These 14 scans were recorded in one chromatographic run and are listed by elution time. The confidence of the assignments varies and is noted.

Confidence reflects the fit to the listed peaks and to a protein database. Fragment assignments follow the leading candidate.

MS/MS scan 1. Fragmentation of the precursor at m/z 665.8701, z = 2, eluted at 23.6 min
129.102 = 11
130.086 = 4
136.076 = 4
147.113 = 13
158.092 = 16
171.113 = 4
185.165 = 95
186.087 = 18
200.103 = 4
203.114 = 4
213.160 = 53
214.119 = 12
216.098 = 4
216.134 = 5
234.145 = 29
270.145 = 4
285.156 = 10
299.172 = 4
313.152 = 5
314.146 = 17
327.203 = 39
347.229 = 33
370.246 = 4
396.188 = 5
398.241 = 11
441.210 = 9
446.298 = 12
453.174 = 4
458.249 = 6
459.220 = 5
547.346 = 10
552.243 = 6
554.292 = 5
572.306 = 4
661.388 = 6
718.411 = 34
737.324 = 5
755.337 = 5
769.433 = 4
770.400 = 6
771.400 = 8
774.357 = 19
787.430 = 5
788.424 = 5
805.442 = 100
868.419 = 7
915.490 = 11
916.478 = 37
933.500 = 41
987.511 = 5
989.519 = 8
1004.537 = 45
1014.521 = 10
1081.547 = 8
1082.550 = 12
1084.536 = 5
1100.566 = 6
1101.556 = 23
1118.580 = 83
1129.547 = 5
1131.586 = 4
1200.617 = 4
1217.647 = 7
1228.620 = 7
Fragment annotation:
| m/z | ion |
|---|---|
| 147.113 | y(1) +K |
| 234.145 | y(2) +S |
| 347.229 | y(3) +L |
| 446.298 | y(4) +V |
| 547.346 | y(5) +T |
| 661.388 | y(6) +N |
| 718.411 | y(7) +G |
| 805.442 | y(8) +S |
| 933.500 | y(9) +Q |
| 1004.537 | y(10) +A |
| 1118.580 | y(11) +N |
| 1217.647 | y(12) +V |
| 213.160 | b(2) +IV |
| 327.203 | b(3) +N |
| 398.241 | b(4) +A |
| 129.102 | y(1)-H2O |
| 130.086 | y(1)-NH3 |
| 216.134 | y(2)-H2O |
| 787.430 | y(8)-H2O |
| 915.490 | y(9)-H2O |
| 916.478 | y(9)-NH3 |
| 458.249 | y(9)-H2O++ |
| 987.511 | y(10)-NH3 |
| 1100.566 | y(11)-H2O |
| 1101.556 | y(11)-NH3 |
| 1200.617 | y(12)-NH3 |
| 868.419 | b(9)-NH3 |
| 185.165 | a(2) |
| 370.246 | a(4) |
| 158.092 | NA-CO internal |
| 186.087 | NA internal |
| 200.103 | AQ internal |
| 214.119 | VN internal |
| 216.098 | QS internal |
| 285.156 | VNA internal |
| 314.146 | NAQ internal |
Proposed peptide: IVNAQSGNTVLSK
Reliability: 99%
Modifications: none
Chemical formula: C56H99N17O20
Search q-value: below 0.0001
Taxon: Flavobacterium johnsoniae
Precursor neutral mass: 1329.726 Da
Order not shown by the fragments: none

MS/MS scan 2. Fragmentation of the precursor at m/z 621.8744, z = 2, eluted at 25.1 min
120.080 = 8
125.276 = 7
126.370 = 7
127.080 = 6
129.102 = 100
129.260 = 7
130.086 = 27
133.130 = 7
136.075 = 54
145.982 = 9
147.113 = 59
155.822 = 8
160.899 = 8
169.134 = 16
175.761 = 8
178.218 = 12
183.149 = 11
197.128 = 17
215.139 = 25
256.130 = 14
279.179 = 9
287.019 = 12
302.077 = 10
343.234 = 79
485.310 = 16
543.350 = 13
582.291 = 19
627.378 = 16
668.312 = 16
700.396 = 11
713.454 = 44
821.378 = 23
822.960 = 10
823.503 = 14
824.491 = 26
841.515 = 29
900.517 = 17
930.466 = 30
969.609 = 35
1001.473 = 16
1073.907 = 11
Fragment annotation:
| m/z | ion |
|---|---|
| 147.113 | y(1) +K |
| 343.234 | y(3) +PV |
| 543.350 | y(5) +SL |
| 713.454 | y(7) +GI |
| 841.515 | y(8) +Q |
| 969.609 | y(9) +K |
| 485.310 | y(9)++ |
| 700.396 | b(7) |
| 900.517 | b(9) +SL |
| 129.102 | y(1)-H2O |
| 130.086 | y(1)-NH3 |
| 823.503 | y(8)-H2O |
| 824.491 | y(8)-NH3 |
| 256.130 | b(3)-H2O |
| 169.134 | PV-CO internal |
| 197.128 | PV internal |
Proposed peptide: SSVKQGISLPVK
Reliability: 99%
Modifications: none
Chemical formula: C55H99N15O17
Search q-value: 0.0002
Taxon: Flavobacterium johnsoniae
Precursor neutral mass: 1241.734 Da
Order not shown by the fragments: S1-V3, G6-I7, S8-L9, P10-V11

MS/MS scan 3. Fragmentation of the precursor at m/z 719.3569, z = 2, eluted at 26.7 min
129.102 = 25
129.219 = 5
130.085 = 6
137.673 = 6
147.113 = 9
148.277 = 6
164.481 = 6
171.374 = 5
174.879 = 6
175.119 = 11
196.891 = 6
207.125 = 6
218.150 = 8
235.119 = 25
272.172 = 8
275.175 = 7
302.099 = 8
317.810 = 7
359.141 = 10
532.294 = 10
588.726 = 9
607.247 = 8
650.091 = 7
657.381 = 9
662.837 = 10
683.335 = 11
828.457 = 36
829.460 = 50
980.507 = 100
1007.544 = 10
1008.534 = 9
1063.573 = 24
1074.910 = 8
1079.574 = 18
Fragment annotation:
| m/z | ion |
|---|---|
| 175.119 | y(1) +R |
| 683.335 | y(5) |
| 980.507 | y(8) +PTV |
| 1079.574 | y(9) +V |
| 359.141 | b(3) +NPM[+15.9949] |
Proposed peptide: NPM[+15.9949]VPTVHANWR
Reliability: 90%
Modifications: oxidation on M3
Chemical formula: C63H96N20O17S
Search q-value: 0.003
Taxon: Flavobacterium johnsoniae
Precursor neutral mass: 1436.699 Da
Order not shown by the fragments: N1-M3, P5-V7, H8-W11

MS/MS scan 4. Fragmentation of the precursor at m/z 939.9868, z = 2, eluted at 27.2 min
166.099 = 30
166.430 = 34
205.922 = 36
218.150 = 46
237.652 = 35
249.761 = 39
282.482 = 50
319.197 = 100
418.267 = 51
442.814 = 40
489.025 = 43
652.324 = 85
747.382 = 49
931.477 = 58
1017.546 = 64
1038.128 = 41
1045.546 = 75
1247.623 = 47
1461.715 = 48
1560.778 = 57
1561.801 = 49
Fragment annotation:
| m/z | ion |
|---|---|
| 218.150 | y(2) +AK |
| 319.197 | y(3) +T |
| 418.267 | y(4) +V |
| 747.382 | b(6) |
| 1045.546 | b(9) +GQL |
| 652.324 | b(12)++ +SNG |
| 1461.715 | b(14) +AS |
| 1560.778 | b(15) +V |
| 1017.546 | a(9) |
| 931.477 | parent-NH3++ |
Proposed peptide: RYEANLGQLSNGASVTAK
Reliability: 90%
Modifications: none
Chemical formula: C79H131N25O28
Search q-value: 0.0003
Taxon: Flavobacterium johnsoniae
Precursor neutral mass: 1877.959 Da
Order not shown by the fragments: R1-L6, G7-L9, S10-G12, A13-S14, A17-K18

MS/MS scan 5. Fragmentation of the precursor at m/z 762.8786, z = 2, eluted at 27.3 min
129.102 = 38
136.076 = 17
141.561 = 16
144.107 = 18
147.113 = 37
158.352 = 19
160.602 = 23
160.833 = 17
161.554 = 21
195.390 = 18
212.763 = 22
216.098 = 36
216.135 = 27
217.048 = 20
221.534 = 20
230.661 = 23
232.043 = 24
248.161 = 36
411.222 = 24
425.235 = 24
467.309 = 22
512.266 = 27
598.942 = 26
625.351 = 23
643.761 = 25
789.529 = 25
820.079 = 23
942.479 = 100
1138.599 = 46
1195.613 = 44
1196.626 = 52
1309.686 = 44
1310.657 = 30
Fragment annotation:
| m/z | ion |
|---|---|
| 147.113 | y(1) +K |
| 248.161 | y(2) +T |
| 411.222 | y(3) +Y |
| 512.266 | y(4) +T |
| 625.351 | y(5) +L |
| 942.479 | y(8) +STE |
| 1138.599 | y(10) +PV |
| 1195.613 | y(11) +G |
| 216.098 | b(2) +TN |
| 129.102 | y(1)-H2O |
| 136.076 | imm. Y |
| 1196.626 | y(11) iso1 |
Proposed peptide: TNNGPVSTELTYTK
Reliability: 99%
Modifications: none
Chemical formula: C65H105N17O25
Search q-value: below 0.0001
Taxon: Flavobacterium johnsoniae
Precursor neutral mass: 1523.743 Da
Order not shown by the fragments: T1-N2, P5-V6, S7-E9

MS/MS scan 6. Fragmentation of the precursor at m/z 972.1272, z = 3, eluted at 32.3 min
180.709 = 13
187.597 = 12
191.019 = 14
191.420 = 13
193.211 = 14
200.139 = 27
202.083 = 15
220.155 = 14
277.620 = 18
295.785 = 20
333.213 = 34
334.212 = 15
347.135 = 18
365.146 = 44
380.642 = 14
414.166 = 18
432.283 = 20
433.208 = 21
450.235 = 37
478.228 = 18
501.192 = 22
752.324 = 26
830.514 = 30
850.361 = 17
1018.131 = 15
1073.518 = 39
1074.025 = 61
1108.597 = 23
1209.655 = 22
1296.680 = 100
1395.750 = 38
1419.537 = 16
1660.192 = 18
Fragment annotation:
| m/z | ion |
|---|---|
| 333.213 | y(3) +SVK |
| 432.283 | y(4) +V |
| 830.514 | y(8) |
| 1108.597 | y(10) +YD |
| 1209.655 | y(11) +T |
| 1296.680 | y(12) +S |
| 1395.750 | y(13) +V |
| 1073.518 | y(20)++ |
| 365.146 | b(3) +YSN |
| 478.228 | b(4) +I |
| 347.135 | b(3)-H2O |
| 752.324 | b(6)-NH3 |
| 450.235 | a(4) |
| 202.083 | SN internal |
| 414.166 | PSDN internal |
| 501.192 | PSDNS internal |
| 1074.025 | y(20)++ iso1 |
Proposed peptide: YSNIQYPSDNSSYVSTYDGNKVVSVK
Reliability: 90%
Modifications: none
Chemical formula: C128H192N32O46
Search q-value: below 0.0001
Taxon: Flavobacterium johnsoniae
Precursor neutral mass: 2913.360 Da
Order not shown by the fragments: Y1-N3, Q5-Y6, P7-Y13, Y17-D18, G19-V22, S24-K26

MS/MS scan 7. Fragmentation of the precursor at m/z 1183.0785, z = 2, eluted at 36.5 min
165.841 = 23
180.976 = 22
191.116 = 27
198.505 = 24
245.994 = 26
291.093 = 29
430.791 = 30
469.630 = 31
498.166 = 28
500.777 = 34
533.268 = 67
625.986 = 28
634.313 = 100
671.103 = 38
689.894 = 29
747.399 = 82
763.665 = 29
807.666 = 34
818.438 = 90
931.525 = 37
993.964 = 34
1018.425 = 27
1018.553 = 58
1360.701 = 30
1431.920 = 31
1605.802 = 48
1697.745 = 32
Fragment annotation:
| m/z | ion |
|---|---|
| 533.268 | y(5) |
| 634.313 | y(6) +T |
| 747.399 | y(7) +L |
| 818.438 | y(8) +A |
| 931.525 | y(9) +I |
| 1018.553 | y(10) +S |
| 1360.701 | y(13) +NDL |
| 1605.802 | y(16) +TSG |
Proposed peptide: GTSATDNITSGNDLSIALTTNGNK
Reliability: 90%
Modifications: none
Chemical formula: C95H161N29O41
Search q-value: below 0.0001
Taxon: Flavobacterium johnsoniae
Precursor neutral mass: 2364.142 Da
Order not shown by the fragments: G1-I8, T9-G11, N12-L14, T20-K24

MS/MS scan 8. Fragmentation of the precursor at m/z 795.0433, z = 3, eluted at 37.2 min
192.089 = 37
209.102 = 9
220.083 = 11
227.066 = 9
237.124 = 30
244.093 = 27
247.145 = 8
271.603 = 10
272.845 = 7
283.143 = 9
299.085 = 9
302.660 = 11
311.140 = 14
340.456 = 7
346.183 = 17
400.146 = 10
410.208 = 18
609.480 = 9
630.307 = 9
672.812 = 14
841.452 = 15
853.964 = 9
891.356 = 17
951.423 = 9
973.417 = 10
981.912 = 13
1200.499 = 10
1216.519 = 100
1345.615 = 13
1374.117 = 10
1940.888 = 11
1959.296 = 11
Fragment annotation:
| m/z | ion |
|---|---|
| 346.183 | y(3) +GNR |
| 891.356 | y(8) |
| 1216.519 | y(11) +PID |
| 672.812 | y(12)++ +K |
| 244.093 | b(2) +DQ |
| 227.066 | b(2)-NH3 |
| 400.146 | b(4)-H2O |
| 410.208 | VFY internal |
Proposed peptide: DQSSVVFYIKPIDNSDNDGNR
Reliability: 90%
Modifications: none
Chemical formula: C101H155N29O38
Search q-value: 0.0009
Taxon: Flavobacterium johnsoniae
Precursor neutral mass: 2382.108 Da
Order not shown by the fragments: D1-Q2, S3-I9, P11-D13, N14-D18, G19-R21

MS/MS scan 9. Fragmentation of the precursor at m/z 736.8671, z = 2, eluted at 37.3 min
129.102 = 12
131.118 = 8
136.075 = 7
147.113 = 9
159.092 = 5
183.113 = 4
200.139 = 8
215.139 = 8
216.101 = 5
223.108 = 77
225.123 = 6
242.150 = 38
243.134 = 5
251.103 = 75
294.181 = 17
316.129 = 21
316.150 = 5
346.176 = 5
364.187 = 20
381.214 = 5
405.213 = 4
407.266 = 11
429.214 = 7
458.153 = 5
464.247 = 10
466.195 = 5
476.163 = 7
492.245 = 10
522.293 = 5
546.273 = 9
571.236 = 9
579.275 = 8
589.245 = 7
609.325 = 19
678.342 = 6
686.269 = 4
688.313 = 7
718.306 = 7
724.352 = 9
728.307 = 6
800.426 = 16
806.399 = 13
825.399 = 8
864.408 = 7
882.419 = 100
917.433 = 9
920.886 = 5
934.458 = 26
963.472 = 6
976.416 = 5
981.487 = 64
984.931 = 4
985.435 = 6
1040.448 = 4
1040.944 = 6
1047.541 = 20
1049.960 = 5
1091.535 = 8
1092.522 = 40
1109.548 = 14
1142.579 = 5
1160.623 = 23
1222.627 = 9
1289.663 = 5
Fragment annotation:
| m/z | ion |
|---|---|
| 147.113 | y(1) +K |
| 294.181 | y(2) +F |
| 407.266 | y(3) +L |
| 522.293 | y(4) +D |
| 609.325 | y(5) +S |
| 724.352 | y(6) +D |
| 825.399 | y(7) +T |
| 882.419 | y(8) +G |
| 981.487 | y(9) +V |
| 1109.548 | y(10) +Q |
| 1222.627 | y(11) +I |
| 251.103 | b(2) +SY |
| 364.187 | b(3) +I |
| 492.245 | b(4) +Q |
| 864.408 | b(8) |
| 129.102 | y(1)-H2O |
| 963.472 | y(9)-H2O |
| 1091.535 | y(10)-H2O |
| 1092.522 | y(10)-NH3 |
| 546.273 | y(10)-H2O++ |
| 346.176 | b(3)-H2O |
| 223.108 | a(2) |
| 464.247 | a(4) |
| 242.150 | IQ internal |
| 316.150 | SDL internal |
| 405.213 | YIQ internal |
| 136.075 | imm. Y |
Proposed peptide: SYIQVGTDSDLFK
Reliability: 99%
Modifications: none
Chemical formula: C66H101N15O23
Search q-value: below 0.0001
Taxon: Flavobacterium johnsoniae
Precursor neutral mass: 1471.720 Da
Order not shown by the fragments: S1-Y2

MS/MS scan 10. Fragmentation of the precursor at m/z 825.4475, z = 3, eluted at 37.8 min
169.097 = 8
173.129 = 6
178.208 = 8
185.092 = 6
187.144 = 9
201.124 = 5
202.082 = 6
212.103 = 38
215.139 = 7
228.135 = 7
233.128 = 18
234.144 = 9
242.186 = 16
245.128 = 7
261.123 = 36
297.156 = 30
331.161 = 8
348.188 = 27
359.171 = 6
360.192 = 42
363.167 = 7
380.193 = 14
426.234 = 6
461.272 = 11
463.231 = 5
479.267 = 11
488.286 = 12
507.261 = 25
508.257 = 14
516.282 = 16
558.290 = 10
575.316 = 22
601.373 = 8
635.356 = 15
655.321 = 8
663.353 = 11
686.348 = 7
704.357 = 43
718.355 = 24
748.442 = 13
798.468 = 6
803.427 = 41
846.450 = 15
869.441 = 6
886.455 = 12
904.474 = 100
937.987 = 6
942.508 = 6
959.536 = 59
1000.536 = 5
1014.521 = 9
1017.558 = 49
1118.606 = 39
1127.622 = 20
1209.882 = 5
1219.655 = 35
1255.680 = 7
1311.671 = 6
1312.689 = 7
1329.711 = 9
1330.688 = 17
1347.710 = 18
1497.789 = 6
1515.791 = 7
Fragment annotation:
| m/z | ion |
|---|---|
| 234.144 | y(2) +SK |
| 348.188 | y(3) +N |
| 461.272 | y(4) +L |
| 575.316 | y(5) +N |
| 704.357 | y(6) +E |
| 803.427 | y(7) +V |
| 904.474 | y(8) +T |
| 1017.558 | y(9) +I |
| 1118.606 | y(10) +T |
| 1219.655 | y(11) +T |
| 1347.710 | y(12) +Q |
| 1515.791 | y(14) +PA |
| 242.186 | b(2) +IK |
| 601.373 | b(5) +PYV |
| 748.442 | b(6) +F |
| 959.536 | b(8) +PN |
| 1127.622 | b(10) +PA |
| 1255.680 | b(11) +Q |
| 331.161 | y(3)-NH3 |
| 558.290 | y(5)-NH3 |
| 686.348 | y(6)-H2O |
| 886.455 | y(8)-H2O |
| 1000.536 | y(9)-NH3 |
| 1329.711 | y(12)-H2O |
| 1330.688 | y(12)-NH3 |
| 1497.789 | y(14)-H2O |
| 942.508 | b(8)-NH3 |
| 169.097 | PA internal |
| 173.129 | TV-CO internal |
| 187.144 | TI-CO internal |
| 201.124 | TV internal |
| 202.082 | NS internal |
| 212.103 | PN internal |
| 215.139 | TI internal |
| 228.135 | NL internal |
| 233.128 | PY-CO internal |
| 245.128 | FP internal |
| 261.123 | PY internal |
| 297.156 | PAQ internal |
| 359.171 | FPN internal |
| 360.192 | PYV internal |
| 380.193 | PNPA internal |
| 488.286 | KPYV internal |
| 507.261 | PYVF internal |
| 718.355 | PYVFPN internal |
Proposed peptide: IKPYVFPNPAQTTITVENLNSK
Reliability: 99%
Modifications: none
Chemical formula: C113H180N28O34
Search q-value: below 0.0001
Taxon: Flavobacterium johnsoniae
Precursor neutral mass: 2473.321 Da
Order not shown by the fragments: I1-K2, P3-V5, P7-N8, P9-A10, S21-K22

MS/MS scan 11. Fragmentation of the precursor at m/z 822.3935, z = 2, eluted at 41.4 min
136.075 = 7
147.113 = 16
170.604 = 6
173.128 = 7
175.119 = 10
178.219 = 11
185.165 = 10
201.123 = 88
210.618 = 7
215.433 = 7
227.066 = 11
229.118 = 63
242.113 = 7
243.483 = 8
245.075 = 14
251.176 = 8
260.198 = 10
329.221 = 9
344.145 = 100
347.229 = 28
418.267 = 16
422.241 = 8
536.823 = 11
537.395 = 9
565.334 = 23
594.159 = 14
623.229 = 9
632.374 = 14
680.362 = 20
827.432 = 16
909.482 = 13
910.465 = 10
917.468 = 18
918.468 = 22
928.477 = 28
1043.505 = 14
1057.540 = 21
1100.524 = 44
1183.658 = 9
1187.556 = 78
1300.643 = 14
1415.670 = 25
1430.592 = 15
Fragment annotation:
| m/z | ion |
|---|---|
| 147.113 | y(1) +K |
| 260.198 | y(2) +L |
| 347.229 | y(3) +S |
| 418.267 | y(4) +A |
| 565.334 | y(5) +F |
| 680.362 | y(6) +D |
| 827.432 | y(7) +F |
| 928.477 | y(8) +T |
| 1043.505 | y(9) +D |
| 1100.524 | y(10) +G |
| 1187.556 | y(11) +S |
| 1300.643 | y(12) +L |
| 1415.670 | y(13) +D |
| 229.118 | b(2) +VE |
| 344.145 | b(3) +D |
| 329.221 | y(3)-H2O |
| 910.465 | y(8)-H2O |
| 201.123 | a(2) |
| 227.066 | ED-H2O internal |
| 245.075 | ED internal |
Proposed peptide: VEDLSGDTFDFASLK
Reliability: 99%
Modifications: none
Chemical formula: C73H110N16O27
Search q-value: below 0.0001
Taxon: Flavobacterium johnsoniae
Precursor neutral mass: 1642.772 Da
Order not shown by the fragments: V1-E2

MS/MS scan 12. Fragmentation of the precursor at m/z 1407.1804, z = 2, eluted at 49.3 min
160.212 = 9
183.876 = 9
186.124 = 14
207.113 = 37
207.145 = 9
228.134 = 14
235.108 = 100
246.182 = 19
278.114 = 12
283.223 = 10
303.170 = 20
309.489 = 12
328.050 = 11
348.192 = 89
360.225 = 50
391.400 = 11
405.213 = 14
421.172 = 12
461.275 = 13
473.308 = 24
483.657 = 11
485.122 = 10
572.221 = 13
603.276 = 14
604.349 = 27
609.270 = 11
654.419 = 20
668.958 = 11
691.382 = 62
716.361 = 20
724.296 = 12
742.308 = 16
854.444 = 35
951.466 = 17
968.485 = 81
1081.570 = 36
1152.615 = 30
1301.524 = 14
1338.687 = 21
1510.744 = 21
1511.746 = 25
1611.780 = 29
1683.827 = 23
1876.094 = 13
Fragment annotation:
| m/z | ion |
|---|---|
| 246.182 | y(2) +VK |
| 360.225 | y(3) +N |
| 473.308 | y(4) +I |
| 604.349 | y(5) +M |
| 691.382 | y(6) +S |
| 854.444 | y(7) +Y |
| 1081.570 | y(9) +IN |
| 1152.615 | y(10) +A |
| 1338.687 | y(11) +W |
| 1510.744 | y(13) +GD |
| 1611.780 | y(14) +T |
| 235.108 | b(2) +AY |
| 348.192 | b(3) +I |
| 461.275 | b(4) +I |
| 951.466 | y(8)-NH3 |
| 716.361 | b(7)-H2O |
| 207.113 | a(2) |
| 228.134 | IN internal |
| 278.114 | NY internal |
| 421.172 | GSEF internal |
| 1511.746 | y(13) iso1 |
Proposed peptide: AYIIGSEFSYATGDWAINYSMINVK
Reliability: 99%
Modifications: none
Chemical formula: C130H189N29O39S
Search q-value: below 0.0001
Taxon: Flavobacterium johnsoniae
Precursor neutral mass: 2812.346 Da
Order not shown by the fragments: A1-Y2, G5-A11, G13-D14, I17-N18, V24-K25

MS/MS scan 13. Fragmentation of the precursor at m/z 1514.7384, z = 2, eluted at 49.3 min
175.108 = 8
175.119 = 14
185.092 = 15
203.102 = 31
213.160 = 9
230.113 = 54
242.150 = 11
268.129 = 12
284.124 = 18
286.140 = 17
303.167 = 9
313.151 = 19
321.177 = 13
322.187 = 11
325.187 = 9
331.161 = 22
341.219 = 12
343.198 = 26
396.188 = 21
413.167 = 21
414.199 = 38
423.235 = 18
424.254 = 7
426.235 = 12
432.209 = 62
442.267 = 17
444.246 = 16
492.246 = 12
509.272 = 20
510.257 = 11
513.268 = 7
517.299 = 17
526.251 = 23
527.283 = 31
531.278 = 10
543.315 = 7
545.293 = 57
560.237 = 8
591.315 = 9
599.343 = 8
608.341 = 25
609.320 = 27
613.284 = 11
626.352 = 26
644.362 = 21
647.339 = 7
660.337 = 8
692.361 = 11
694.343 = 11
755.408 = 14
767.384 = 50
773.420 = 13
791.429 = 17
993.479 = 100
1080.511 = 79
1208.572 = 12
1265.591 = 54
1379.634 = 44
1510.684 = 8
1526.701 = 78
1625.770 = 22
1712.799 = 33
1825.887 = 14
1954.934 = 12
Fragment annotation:
| m/z | ion |
|---|---|
| 175.119 | y(1) +R |
| 322.187 | y(2) +F |
| 423.235 | y(3) +T |
| 609.320 | y(4) +W |
| 767.384 | y(6) +GT |
| 993.479 | y(8) +PE |
| 1080.511 | y(9) +S |
| 1208.572 | y(10) +Q |
| 1265.591 | y(11) +G |
| 1379.634 | y(12) +N |
| 1526.701 | y(13) +F |
| 1625.770 | y(14) +V |
| 1712.799 | y(15) +S |
| 1825.887 | y(16) +L |
| 1954.934 | y(17) +E |
| 203.102 | b(2) +TT |
| 432.209 | b(4) +TQ |
| 545.293 | b(5) +I |
| 644.362 | b(6) +V |
| 791.429 | b(7) +F |
| 185.092 | b(2)-H2O |
| 286.140 | b(3)-H2O |
| 414.199 | b(4)-H2O |
| 527.283 | b(5)-H2O |
| 626.352 | b(6)-H2O |
| 773.420 | b(7)-H2O |
| 175.108 | a(2) |
| 517.299 | a(5) |
| 213.160 | IV internal |
| 230.113 | TQ internal |
| 242.150 | QI internal |
| 284.124 | PAD internal |
| 313.151 | QSP internal |
| 325.187 | TQI-H2O internal |
| 331.161 | TTQ internal |
| 341.219 | QIV internal |
| 343.198 | TQI internal |
| 413.167 | PADE internal |
| 442.267 | TQIV internal |
| 444.246 | TTQI internal |
| 526.251 | PADEL internal |
| 613.284 | PADELS internal |
Proposed peptide: TTTQIVFPADELSVFNGQSPEGTWTFR
Reliability: 99%
Modifications: none
Chemical formula: C137H202N34O44
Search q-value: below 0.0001
Taxon: Flavobacterium johnsoniae
Precursor neutral mass: 3027.462 Da
Order not shown by the fragments: T3-Q4, P8-D10, P20-E21, G22-T23

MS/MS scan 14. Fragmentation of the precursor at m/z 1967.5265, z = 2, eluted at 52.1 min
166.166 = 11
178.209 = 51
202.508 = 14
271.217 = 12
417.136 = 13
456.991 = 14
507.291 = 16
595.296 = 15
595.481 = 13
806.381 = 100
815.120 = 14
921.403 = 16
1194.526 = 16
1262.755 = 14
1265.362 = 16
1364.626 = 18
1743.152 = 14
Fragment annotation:
| m/z | ion |
|---|---|
| 806.381 | y(7) |
| 921.403 | y(8) +D |
| 1194.526 | y(10) +C[+57.0215]L |
| 1364.626 | y(12) +GL |
Proposed peptide: IVTTAGVVSEPITGLPAVNPANQGGLLGLC[+57.0215]LDPDFASNR
Reliability: 60%
Precursor neutral mass: 3933.038 Da

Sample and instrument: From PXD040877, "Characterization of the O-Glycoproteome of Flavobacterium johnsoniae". The sample was sourced from Flavobacterium johnsoniae UW101. Conditions of this sample: strain: UW101; extract: SDS-PAGE gel bands, trypsin digest. Cleavage enzyme: trypsin. The instrument was Orbitrap Fusion Lumos.